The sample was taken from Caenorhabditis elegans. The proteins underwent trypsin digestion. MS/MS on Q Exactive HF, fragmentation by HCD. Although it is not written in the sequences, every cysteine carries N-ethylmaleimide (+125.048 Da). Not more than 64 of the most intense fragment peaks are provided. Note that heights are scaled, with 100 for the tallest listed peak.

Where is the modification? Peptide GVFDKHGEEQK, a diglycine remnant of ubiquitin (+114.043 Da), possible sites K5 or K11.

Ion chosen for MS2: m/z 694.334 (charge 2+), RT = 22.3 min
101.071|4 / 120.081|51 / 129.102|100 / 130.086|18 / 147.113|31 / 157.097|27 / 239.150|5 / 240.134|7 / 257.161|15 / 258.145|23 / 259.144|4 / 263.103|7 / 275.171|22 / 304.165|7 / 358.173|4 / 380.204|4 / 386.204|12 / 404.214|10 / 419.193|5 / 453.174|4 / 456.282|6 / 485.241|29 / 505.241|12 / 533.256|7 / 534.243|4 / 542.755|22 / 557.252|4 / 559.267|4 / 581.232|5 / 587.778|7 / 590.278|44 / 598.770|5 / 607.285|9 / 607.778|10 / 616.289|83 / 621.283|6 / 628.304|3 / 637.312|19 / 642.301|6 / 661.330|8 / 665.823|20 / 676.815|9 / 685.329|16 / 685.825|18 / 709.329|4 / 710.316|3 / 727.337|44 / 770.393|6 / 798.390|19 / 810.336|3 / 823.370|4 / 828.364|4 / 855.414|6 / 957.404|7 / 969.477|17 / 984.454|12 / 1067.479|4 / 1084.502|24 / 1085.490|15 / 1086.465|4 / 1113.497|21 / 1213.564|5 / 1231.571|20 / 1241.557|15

When tested against y1 at 147.113, y5 at 590.278 and y6 at 727.337, the placement at K5 holds and the placement at K11 does not. It is on K5, making the peptide GVFDK(gg)HGEEQK.

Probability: 0.99
Marked peaks: a2 = 129.102; y9++ = 616.289; imm(F) = 120.081; y5 = 590.278; y6 = 727.337; y1 = 147.113; y7++ = 485.241; b2 = 157.097; y8 = 1084.502; y2-NH3 = 258.145; y8++ = 542.755; y2 = 275.171; b9 = 1113.497; y10++ = 665.823; y9 = 1231.571; b6 = 798.390; y1-NH3 = 130.086; parent-NH3++ = 685.825; y7 = 969.477; parent-H2O++ = 685.329; b10 = 1241.557; y2-H2O = 257.161; b8 = 984.454; y3-H2O = 386.204; int FDK(gg) = 505.241; y3 = 404.214; y9-NH3++ = 607.778; y9-H2O++ = 607.285; b5 = 661.330; b3 = 304.165; y4 = 533.256; int FD = 263.103; int FDK(gg)H = 642.301; a6 = 770.393; b7 = 855.414; b10++ = 621.283; b4 = 419.193; y9-H2O = 1213.564; int K(gg)H = 380.204; int HGEE = 453.174; imm(Q) = 101.071; int DK(gg) = 358.173; y8-NH3 = 1067.479; y6-H2O = 709.329; b9++ = 557.252; y8-NH3++ = 534.243; y6-NH3 = 710.316